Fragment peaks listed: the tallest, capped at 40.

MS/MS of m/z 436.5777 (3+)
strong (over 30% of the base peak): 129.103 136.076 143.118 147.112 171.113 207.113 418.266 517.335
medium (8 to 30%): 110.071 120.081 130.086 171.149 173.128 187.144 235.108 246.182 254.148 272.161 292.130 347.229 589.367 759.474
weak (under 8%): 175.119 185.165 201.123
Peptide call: YAGLGDTIVATVK
Estimated confidence: 99%
Alternative assignments: none in contention
Calculated monoisotopic mass: 1306.7133 Da
Precursor mass error: -1.5 ppm
Explained intensity: 80%
Backbone bonds with an ion: 7 of 12
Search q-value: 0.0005
Precursor neutral mass: 1306.711 Da
Peak assignments: 129.103 [y1-18]; 130.086 [y1-17]; 136.076 [Imm-Y]; 143.118 [int. GL-28]; 147.112 [y1]; 171.113 [int. GL]; 201.123 [y4-17^2+]; 207.113 [a2]; 235.108 [b2]; 246.182 [y2]; 254.148 [int. VAT-18]; 272.161 [int. VAT]; 292.130 [b3]; 347.229 [y3]; 418.266 [y4]; 517.335 [y5]

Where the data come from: The origin of the sample is Microbacterium sp. Recorded for this sample: strain: HG3. The proteins underwent trypsin digestion. Acquired on Q Exactive HF.